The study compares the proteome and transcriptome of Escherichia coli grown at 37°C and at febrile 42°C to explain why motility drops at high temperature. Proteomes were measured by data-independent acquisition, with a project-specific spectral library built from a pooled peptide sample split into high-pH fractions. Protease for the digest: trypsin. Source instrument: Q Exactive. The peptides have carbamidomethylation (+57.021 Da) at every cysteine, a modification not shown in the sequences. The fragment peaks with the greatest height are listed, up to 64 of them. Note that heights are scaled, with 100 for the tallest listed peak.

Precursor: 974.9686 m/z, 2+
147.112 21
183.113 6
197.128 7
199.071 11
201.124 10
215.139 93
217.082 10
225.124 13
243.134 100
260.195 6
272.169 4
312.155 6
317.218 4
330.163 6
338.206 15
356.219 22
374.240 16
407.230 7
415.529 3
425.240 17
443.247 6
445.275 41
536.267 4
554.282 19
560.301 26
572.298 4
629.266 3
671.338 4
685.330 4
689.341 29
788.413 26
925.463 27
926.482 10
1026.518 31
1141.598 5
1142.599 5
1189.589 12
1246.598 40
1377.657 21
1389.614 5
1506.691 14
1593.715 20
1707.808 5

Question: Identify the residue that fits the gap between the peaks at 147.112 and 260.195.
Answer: Observed difference: 113.083. Matching residue: leucine or isoleucine (L/I). Residue mass: 113.084.

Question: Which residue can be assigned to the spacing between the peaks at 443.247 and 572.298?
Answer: A gap of 129.051 fits glutamate (E), residue mass 129.043.

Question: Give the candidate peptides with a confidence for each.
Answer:
1) EILSEMGYTHVEN(deam)AGGLK (99%)

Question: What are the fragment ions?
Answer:
* 147.112 = y1
* 260.195 = y2
* 317.218 = y3
* 374.240 = y4
* 445.275 = y5
* 560.301 = y6
* 689.341 = y7
* 788.413 = y8
* 925.463 = y9
* 1026.518 = y10
* 1189.589 = y11
* 1246.598 = y12
* 1377.657 = y13
* 1506.691 = y14
* 1593.715 = y15
* 243.134 = b2
* 356.219 = b3
* 443.247 = b4
* 572.298 = b5
* 1389.614 = b12
* 671.338 = y7-H2O
* 225.124 = b2-H2O
* 338.206 = b3-H2O
* 425.240 = b4-H2O
* 554.282 = b5-H2O
* 685.330 = b6-H2O
* 215.139 = a2
* 183.113 = int(LS-H2O)
* 199.071 = int(SE-H2O)
* 201.124 = int(LS)
* 217.082 = int(SE)
* 312.155 = int(LSE-H2O)
* 330.163 = int(LSE)

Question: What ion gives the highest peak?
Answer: Identity of m/z 243.134: b2 - the first 2 residues (EI), charge 1+.